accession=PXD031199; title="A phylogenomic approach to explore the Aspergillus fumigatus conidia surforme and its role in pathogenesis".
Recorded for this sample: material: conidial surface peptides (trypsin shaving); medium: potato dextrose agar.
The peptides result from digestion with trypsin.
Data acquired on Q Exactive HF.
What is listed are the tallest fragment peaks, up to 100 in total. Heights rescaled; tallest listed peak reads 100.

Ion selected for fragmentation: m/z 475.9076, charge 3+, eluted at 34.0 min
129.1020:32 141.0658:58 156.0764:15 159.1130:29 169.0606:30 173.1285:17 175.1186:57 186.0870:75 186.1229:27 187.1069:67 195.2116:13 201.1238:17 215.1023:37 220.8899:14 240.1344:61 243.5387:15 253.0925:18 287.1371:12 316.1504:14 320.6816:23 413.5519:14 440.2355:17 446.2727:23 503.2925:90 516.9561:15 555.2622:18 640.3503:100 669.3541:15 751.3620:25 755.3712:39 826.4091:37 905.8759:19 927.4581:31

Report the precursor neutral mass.
The neutral mass is 1424.701 Da, from (m/z − 1.00728) × 3.

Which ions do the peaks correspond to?
* 169.0606 = b2-NH3
* 173.1285 = VT-CO internal
* 175.1186 = y1
* 186.0870 = b2
* 187.1069 = VD-CO internal
* 201.1238 = VT internal
* 215.1023 = VD internal
* 253.0925 = DH internal
* 316.1504 = DVT internal
* 320.6816 = y6(2+)
* 446.2727 = y4
* 503.2925 = y5
* 640.3503 = y6
* 755.3712 = y7
* 826.4091 = y8
* 927.4581 = y9

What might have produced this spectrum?
ANVDVTADHGTVAR
ID confidence: 99%